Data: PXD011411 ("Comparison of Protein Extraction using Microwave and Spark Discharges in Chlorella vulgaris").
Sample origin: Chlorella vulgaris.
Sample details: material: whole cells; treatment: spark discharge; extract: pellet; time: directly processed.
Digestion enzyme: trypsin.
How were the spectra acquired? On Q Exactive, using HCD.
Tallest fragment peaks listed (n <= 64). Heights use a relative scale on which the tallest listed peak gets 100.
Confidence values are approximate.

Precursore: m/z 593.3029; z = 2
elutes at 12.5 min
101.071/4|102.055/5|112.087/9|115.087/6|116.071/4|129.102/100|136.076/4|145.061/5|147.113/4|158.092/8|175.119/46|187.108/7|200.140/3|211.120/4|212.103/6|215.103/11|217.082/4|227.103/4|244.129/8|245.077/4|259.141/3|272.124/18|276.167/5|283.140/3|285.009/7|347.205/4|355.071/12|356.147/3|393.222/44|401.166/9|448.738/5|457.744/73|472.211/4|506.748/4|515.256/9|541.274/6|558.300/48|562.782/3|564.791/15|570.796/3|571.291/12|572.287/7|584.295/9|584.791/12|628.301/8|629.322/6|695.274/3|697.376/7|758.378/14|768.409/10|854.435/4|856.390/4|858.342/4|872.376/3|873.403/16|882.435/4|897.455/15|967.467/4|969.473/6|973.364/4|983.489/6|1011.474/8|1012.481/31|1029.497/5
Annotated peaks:
- 102.055: imm(E)
- 112.087: imm(R-NH3)
- 129.102: a1
- 158.092: y1-NH3
- 175.119: y1
- 212.103: int(PN)
- 217.082: int(DE-CO)
- 244.129: a2
- 245.077: int(DE)
- 259.141: y2-NH3
- 272.124: b2
- 276.167: y2
- 283.140: int(PNA)
- 347.205: y3
- 393.222: y7 2+
- 401.166: b3
- 448.738: y8-H2O 2+
- 457.744: y8 2+
- 506.748: y9-NH3 2+
- 515.256: y9 2+
- 541.274: y5-NH3
- 558.300: y5
- 584.295: parent-H2O 2+
- 584.791: parent-NH3 2+
- 628.301: b5
- 697.376: y6-NH3
- 768.409: y7-NH3
- 897.455: y8-NH3
- 983.489: a9
- 1011.474: b9
- 1012.481: y9-NH3
- 1029.497: y9
Candidate: (+57.02)-VDEARPNATR, 90%
Calculated monoisotopic mass: 1184.5898 Da | Intensity explained: 73% | Bond coverage: 7 of 9 | Protein match: Antifreeze protein (hiC12, Q9SLP7) | Location: 95-104 | Species: Chlorella vulgaris